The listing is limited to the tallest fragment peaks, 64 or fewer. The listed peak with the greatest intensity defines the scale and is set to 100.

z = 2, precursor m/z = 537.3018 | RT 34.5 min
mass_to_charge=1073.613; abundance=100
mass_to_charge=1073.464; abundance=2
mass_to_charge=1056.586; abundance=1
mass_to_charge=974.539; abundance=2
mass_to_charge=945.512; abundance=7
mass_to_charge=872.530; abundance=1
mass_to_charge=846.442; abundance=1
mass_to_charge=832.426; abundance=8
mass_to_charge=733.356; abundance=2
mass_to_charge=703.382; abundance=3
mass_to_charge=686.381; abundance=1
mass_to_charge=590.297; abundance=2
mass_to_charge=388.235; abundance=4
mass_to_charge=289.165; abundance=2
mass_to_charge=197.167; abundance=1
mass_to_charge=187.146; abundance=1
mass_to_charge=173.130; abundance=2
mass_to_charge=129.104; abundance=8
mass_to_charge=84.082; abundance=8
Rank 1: KLELSDNRV [99%]
Intensity explained: 85%
Bonds covered: 5 of 8
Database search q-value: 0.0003
Protein match: Acidic leucine-rich nuclear phosphoprotein 32 family member A (ANP32A, P39687)
Protein positions: 68-76
Species: Homo sapiens
Neutral mass: 1072.589 Da
Residues the ladder does not order: S5-D6, N7-V9
Fragment annotation: 388.24 [y3], 590.30 [y5], 703.38 [y6], 832.43 [y7], 945.51 [y8], 686.38 [b6], 1073.61 [p], 84.08 [imm(K-NH3)]

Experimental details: Organism: Homo sapiens. The peptides under study were measured in the absence of a protease digestion step. Instrument used: Orbitrap Fusion.